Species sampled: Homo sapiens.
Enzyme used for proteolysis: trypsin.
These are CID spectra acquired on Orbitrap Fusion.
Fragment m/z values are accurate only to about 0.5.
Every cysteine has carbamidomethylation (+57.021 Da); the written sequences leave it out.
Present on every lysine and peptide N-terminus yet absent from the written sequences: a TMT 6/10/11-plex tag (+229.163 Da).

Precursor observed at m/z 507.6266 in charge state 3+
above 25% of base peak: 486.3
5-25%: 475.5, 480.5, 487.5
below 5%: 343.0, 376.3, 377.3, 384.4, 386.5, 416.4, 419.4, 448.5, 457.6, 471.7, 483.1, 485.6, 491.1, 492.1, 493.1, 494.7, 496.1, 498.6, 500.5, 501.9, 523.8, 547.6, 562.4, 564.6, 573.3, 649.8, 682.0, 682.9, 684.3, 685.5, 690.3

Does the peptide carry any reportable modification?
Yes, list oxidation on M5.

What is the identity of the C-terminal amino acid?
K, that is, lysine.

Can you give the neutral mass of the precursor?
Neutral mass: 1519.858 Da; formula: (m/z − 1.00728) × 3.

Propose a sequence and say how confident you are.
AVFHM[Oxidation]QSVK, almost certain

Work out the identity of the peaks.
376.3: y1, 475.5: y2, 562.4: y3, 690.3: y4, 419.4: y5++, 684.3: b4, 416.4: b5++, 480.5: b6++, 377.3: y1 isotope

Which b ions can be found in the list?
b4, b5 and b6.

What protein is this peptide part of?
RING finger protein unkempt homolog (UNK, Q9C0B0), residues 760 to 768.

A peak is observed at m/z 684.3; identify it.
The ion observed at m/z 684.3 is b4. It represents the first 4 residues (AVFH), charge 1+.